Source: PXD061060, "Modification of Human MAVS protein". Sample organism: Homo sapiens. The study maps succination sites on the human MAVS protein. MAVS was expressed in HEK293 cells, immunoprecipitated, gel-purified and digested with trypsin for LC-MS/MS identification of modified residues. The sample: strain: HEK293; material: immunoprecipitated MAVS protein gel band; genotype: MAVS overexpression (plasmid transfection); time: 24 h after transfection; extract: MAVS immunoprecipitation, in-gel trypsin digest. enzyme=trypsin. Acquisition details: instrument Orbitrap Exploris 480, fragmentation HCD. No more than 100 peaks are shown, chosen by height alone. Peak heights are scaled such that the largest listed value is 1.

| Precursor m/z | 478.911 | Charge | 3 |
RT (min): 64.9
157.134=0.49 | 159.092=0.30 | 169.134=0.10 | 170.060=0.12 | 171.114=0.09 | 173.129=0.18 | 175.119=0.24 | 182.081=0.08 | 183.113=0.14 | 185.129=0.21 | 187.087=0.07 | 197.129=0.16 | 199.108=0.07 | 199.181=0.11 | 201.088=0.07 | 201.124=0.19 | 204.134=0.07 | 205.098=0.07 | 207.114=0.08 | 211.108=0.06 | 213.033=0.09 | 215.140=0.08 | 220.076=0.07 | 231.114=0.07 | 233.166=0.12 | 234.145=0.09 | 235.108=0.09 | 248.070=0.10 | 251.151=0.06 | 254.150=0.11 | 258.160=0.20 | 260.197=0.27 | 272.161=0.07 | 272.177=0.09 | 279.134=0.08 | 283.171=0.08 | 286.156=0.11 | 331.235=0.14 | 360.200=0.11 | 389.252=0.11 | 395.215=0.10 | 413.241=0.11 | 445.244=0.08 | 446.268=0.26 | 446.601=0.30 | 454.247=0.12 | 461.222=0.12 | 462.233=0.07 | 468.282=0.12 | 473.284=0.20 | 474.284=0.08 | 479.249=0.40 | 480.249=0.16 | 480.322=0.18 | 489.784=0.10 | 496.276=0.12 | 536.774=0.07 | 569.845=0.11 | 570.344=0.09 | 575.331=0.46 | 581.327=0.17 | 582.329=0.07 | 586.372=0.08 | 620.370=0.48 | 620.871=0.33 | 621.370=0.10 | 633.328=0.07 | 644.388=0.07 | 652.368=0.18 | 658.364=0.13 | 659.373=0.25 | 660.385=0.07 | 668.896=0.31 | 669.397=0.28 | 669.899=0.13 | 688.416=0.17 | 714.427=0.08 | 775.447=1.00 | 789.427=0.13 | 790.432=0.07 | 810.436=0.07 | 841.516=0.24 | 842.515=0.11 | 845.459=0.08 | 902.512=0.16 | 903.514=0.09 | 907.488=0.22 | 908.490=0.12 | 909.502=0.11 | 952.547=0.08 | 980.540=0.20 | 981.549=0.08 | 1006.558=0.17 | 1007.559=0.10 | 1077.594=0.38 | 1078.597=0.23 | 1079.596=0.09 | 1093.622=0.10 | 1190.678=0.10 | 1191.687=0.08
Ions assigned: 260.197 y(2)+, 581.327 y(5)+, 652.368 y(6)+, 789.427 y(7)+, 395.215 y(7)++, 902.512 y(8)+, 248.070 b(2)+, 220.076 a(2)+, 159.092 Imm-W, 582.329 y(5)+ isotope, 790.432 y(7)+ isotope, 903.514 y(8)+ isotope
Best candidate: SC(+57.02)WVLHAFSSLK - 90%
Chemical formula: C66H99N17O17S
Monoisotopic mass: 1433.7126 Da
Species: Homo sapiens
Observed mass: 1433.711 Da